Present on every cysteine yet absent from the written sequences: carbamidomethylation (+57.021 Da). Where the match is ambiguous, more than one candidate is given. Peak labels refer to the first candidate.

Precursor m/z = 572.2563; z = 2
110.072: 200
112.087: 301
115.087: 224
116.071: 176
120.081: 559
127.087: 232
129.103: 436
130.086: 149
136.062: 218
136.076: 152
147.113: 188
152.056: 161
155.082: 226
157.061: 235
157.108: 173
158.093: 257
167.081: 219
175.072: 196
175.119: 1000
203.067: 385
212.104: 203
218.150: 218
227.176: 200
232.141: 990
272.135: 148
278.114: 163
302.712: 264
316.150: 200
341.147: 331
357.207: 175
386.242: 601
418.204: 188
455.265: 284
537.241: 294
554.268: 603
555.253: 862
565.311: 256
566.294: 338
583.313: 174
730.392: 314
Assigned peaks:
y1 +K	147.113
y2 +A	218.150
y4 +PA	386.242
y6++ +QS[Phospho]	341.147
b2 +SD	203.067
b3 +L	316.150
y1-H2O	129.103
y1-NH3	130.086
y5-H3PO4	455.265
y6-H3PO4	583.313
y7-H3PO4	730.392
a2	175.072
immonium F	120.081
Likeliest peptide: SDLFQS[Phospho]PAAK (prob. 99%)
Modifications: phosphorylation on S6
Molecular formula: C47H75N12O19P
Calculated mass: 1142.5009 Da
Mass error: -2.5 ppm
Cleavages seen: 6 of 9
Stretches of unproven order: S1-D2, Q5-S6, P7-A8

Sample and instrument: Sample source (organism): Neurospora crassa. Conditions of this sample: strain: FGSC 2489; genotype: wild type; medium: Vogel's salts, pre-grown on 2% sucrose; treatment: D-galacturonic acid + L-rhamnose; dose: 1 mM each; time: 2 minute; extract: IMAC phosphopeptide enrichment. Data were collected on Q Exactive.